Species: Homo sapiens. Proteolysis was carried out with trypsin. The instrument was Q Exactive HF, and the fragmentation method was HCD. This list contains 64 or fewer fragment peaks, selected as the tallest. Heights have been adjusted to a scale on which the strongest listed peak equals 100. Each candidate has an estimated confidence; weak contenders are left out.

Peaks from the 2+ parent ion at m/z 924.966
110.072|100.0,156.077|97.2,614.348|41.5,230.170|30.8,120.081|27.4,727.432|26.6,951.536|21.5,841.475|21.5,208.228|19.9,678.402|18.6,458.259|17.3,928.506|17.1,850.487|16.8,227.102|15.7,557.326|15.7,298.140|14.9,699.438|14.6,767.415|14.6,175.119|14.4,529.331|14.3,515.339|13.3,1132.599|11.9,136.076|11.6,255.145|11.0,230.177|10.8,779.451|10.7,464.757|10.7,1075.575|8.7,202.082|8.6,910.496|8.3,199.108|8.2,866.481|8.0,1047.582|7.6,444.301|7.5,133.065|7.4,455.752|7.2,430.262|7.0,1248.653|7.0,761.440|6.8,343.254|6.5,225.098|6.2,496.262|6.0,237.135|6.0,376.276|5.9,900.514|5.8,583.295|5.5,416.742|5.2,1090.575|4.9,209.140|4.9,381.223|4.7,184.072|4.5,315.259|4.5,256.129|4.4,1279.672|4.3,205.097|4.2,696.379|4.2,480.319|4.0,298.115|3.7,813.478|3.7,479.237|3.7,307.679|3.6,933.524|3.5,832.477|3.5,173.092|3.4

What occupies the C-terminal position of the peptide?
Histidine, written H.

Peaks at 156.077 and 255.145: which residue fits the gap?
A residue mass of 99.068, that of valine (V), matches the observed gap of 99.068.

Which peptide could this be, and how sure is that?
[TMT6plex]-GGNVGINSFGFGGSNVH
ID confidence: 99%

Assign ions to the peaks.
110.07: Imm-H
156.08: y1
614.35: b5
230.17: tag ion
120.08: Imm-F
727.43: b6
841.48: b7
458.26: b3
928.51: b8
557.33: b4
699.44: a6
529.33: a4
1132.60: b10
255.15: y2
1075.58: b9
202.08: internal NS
910.50: b8-H2O
1047.58: a9
430.26: a3
237.14: y2-H2O
900.51: a8
184.07: internal NS-H2O
1279.67: b11
205.10: internal FG
813.48: a7

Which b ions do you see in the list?
b3, b4, b5, b6, b7, b8, b9, b10 and b11.

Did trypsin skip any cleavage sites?
No missed sites.

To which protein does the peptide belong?
Fatty acid synthase (FASN, P49327), residues 385 to 401.

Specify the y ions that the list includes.
y1 and y2.